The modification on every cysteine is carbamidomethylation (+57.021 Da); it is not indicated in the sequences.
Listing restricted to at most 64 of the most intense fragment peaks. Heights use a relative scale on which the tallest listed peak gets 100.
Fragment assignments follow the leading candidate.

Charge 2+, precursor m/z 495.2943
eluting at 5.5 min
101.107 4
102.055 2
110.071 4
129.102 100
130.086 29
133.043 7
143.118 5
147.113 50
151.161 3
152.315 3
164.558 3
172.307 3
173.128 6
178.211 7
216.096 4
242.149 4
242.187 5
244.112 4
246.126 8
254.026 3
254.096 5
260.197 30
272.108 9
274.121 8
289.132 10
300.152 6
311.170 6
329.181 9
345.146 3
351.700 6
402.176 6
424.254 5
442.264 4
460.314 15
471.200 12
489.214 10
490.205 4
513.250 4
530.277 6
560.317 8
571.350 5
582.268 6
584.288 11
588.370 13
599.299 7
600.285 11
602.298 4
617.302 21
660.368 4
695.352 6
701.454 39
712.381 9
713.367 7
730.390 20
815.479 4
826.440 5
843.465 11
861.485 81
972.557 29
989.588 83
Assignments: y1 +K (147.113), y2 +L (260.197), y4 +SI (460.314), y5 +Q (588.370), y6 +I (701.454), y7 +C (861.485), b2 +KC (289.132), b4 +IQ (530.277), b5 +S (617.302), b6 +I (730.390), y1-H2O (129.102), y1-NH3 (130.086), y2-H2O (242.187), b2-NH3 (272.108), b4-NH3 (513.250), b5-H2O (599.299), b5-NH3 (600.285), b5-H2O^2 (300.152), b6-H2O (712.381), b6-NH3 (713.367), b7-NH3 (826.440), a1 (101.107), internal QS (216.096), internal IQ (242.149), internal CI-CO (246.126), internal CI (274.121), internal IQS-H2O (311.170), internal IQS (329.181), internal IQSI (442.264), internal CIQS (489.214), imm. C(cam) (133.043)
Proposed peptides: {"KCIQSILK": "99%"}
Mods: only the fixed ones
Monoisotopic mass: 988.5739 Da
Intensity explained: 68%
Cleavages seen: 7 of 7
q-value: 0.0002
Stretches of unproven order: none

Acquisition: enzyme=trypsin. The measurements were made on Orbitrap Fusion Lumos.